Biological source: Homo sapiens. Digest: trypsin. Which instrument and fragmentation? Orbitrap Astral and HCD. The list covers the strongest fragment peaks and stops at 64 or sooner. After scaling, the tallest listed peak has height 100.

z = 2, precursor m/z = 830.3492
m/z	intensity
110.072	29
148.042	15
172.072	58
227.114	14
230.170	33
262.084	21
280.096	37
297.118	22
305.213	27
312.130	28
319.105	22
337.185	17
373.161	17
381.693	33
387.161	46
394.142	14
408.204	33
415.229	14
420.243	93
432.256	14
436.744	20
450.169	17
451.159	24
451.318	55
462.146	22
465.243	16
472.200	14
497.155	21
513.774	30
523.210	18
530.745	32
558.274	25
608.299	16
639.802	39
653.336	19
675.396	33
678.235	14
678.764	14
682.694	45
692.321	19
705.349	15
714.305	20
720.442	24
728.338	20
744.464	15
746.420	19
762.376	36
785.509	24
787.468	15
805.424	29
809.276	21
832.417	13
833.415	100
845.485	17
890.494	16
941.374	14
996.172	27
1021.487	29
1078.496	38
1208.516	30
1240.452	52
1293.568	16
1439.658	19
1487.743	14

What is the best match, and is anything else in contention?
{"(tmtpro)-DPGMGAMGGMGGGM(ox)GG": "very high"}

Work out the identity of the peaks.
172.072 int(GGG)
262.084 y3-H2O
280.096 y3
305.213 cleaved tag
319.105 y4-H2O
387.161 y6-CH4SO
394.142 y5
420.243 b1
451.159 y6
705.349 b4
762.376 b5
805.424 a6
833.415 b6
1021.487 b8
1078.496 b9
1240.452 y15

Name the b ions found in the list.
b1, b4, b5, b6, b8 and b9.